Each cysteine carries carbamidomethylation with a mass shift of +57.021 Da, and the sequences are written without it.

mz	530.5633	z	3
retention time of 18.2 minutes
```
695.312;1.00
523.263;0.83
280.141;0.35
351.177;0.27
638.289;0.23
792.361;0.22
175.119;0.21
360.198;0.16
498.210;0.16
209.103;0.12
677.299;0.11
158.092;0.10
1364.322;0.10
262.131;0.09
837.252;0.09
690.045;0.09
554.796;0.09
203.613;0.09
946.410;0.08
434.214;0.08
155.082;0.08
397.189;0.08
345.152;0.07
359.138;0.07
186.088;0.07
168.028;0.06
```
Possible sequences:
- AAHAM[+15.9949]ENGPGDYNAR	0.99
Mods: oxidation on M5 | Explained intensity: 85% | Bond coverage: 9 of 14 | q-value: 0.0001 | Protein: Nitroalkane oxidase (MMYC01_204518, A0A175W5N1) | Position in protein: 333-347 | Taxon: Madurella mycetomatis | Precursor neutral mass: 1588.668 Da | Residues whose order the peaks leave open: A1-H3, E6-G8, N13-A14
Peak identities:
internal GP: 155.082
y1-NH3: 158.092
y1: 175.119
internal NA: 186.088
internal AH: 209.103
y4^2: 262.131
b3: 280.141
b4: 351.177
y3: 360.198
b5-CH4SO: 434.214
b5: 498.210
y4: 523.263
y5: 638.289
y6-H2O: 677.299
y6: 695.312
y7: 792.361
y9-NH3: 946.410

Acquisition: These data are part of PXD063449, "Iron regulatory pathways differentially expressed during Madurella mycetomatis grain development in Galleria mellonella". Organism(s): Madurella mycetomatis. The digesting enzyme was trypsin. Instrument = Q Exactive; fragmentation = HCD.